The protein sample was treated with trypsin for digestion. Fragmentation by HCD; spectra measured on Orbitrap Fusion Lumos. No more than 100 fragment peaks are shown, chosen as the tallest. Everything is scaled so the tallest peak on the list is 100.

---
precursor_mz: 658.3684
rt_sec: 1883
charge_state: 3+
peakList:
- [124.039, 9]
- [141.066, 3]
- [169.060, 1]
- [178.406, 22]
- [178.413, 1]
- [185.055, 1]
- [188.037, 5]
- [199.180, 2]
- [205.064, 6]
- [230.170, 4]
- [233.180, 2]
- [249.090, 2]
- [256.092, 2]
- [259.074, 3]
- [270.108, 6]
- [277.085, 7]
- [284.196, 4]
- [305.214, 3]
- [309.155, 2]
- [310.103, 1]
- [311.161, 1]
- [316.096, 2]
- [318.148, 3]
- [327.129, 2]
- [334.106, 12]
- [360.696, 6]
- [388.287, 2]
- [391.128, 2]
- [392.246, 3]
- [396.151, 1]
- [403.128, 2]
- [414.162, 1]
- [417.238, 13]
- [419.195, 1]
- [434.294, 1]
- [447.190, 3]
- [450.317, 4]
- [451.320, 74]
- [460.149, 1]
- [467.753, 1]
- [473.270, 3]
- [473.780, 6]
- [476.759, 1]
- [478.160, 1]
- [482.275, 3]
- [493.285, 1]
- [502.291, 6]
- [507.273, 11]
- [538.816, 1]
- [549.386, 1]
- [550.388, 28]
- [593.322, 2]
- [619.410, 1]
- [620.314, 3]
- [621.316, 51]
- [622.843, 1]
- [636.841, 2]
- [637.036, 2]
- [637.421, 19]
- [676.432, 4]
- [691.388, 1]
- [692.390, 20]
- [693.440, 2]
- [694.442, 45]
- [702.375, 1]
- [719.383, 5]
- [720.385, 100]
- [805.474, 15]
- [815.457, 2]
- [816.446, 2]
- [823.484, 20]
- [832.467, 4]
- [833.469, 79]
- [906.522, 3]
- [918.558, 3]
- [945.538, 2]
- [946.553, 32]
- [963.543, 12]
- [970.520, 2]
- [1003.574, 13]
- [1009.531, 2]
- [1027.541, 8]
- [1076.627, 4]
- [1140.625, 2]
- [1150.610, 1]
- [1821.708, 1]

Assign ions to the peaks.
y1 +K(+304.21): 451.32
y2 +V: 550.39
y3 +S: 637.42
y4 +G: 694.44
y5 +E: 823.48
y6 +M(+15.99): 970.52
y7 +G: 1027.54
y8 +L: 1140.63
b1 +(+304.21)-S: 392.25
b2 +D: 507.27
b3 +N: 621.32
b4 +V: 720.39
b5 +L: 833.47
b6 +L: 946.55
b7 +G: 1003.57
b8 +M(+15.99): 1150.61
y1-NH3: 434.29
y3-H2O: 619.41
y4-H2O: 676.43
y5-H2O: 805.47
y6-CH4SO: 906.52
y6-H2O²⁺: 476.76
y7-CH4SO: 963.54
y7-H2O: 1009.53
y8-CH4SO: 1076.63
b4-H2O: 702.38
b5-H2O: 815.46
b5-NH3: 816.45
a3: 593.32
a4: 692.39
a6: 918.56
parent-CH4SO³⁺: 637.04
int GM(+15.99): 205.06
int M(+15.99)E-CO: 249.09
int M(+15.99)E-H2O: 259.07
int M(+15.99)E: 277.09
int LLG: 284.20
int GM(+15.99)E-H2O: 316.10
int LGM(+15.99): 318.15
int GM(+15.99)E: 334.11
int GM(+15.99)EG: 391.13
int LGM(+15.99)E: 447.19
whole tag: 305.21

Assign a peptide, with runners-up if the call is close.
(+304.21)-SDNVLLGM(+15.99)EGSVK(+304.21)
Conf.: 99%